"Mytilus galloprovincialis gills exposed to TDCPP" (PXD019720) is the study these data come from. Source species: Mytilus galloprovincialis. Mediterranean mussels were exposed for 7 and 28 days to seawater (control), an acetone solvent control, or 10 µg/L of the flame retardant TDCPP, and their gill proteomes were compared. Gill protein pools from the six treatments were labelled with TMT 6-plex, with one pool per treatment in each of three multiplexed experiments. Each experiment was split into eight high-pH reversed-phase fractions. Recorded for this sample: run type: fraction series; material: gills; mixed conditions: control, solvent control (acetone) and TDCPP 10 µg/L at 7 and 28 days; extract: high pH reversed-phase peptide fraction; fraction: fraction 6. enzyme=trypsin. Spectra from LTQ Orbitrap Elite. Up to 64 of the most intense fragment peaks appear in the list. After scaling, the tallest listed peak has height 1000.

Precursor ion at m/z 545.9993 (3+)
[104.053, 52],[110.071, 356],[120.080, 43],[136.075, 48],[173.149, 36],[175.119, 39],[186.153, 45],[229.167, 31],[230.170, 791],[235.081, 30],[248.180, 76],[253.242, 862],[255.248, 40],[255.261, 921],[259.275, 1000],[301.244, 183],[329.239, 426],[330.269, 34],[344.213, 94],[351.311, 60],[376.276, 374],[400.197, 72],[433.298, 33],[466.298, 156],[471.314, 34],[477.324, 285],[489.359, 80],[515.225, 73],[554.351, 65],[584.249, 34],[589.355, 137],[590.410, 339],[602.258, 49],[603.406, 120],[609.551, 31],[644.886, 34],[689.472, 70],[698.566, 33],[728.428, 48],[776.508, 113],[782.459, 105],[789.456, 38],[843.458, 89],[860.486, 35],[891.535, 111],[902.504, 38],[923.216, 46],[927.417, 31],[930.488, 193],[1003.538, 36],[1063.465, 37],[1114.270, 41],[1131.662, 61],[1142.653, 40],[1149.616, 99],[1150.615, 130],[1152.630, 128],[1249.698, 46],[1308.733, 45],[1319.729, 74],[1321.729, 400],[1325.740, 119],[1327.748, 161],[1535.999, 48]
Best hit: [+229.1629]-VPYRDSVLTK[+229.1629]
Probability: 99%
Mods: a TMT 6/10/11-plex tag on the N-terminus and a TMT 6/10/11-plex tag on K10 | Formula: C69[13C]8H128N16[15N]2O20 | Theoretical neutral mass: 1634.9761 Da | Mass error: -0.0 ppm | Share of listed intensity explained: 34% | Order taken from the database: P2-Y3
Explained peaks: imm(Y) = 136.075; whole tag = 230.170; a1+ = 301.244; b1+ = 329.239; y1+ = 376.276; y2+ = 477.324; b3+ = 589.355; y3+ = 590.410; y4+ = 689.472; b4-NH3+ = 728.428; y5+ = 776.508; b5-NH3+ = 843.458; b5+ = 860.486; y6+ = 891.535; b6-NH3+ = 930.488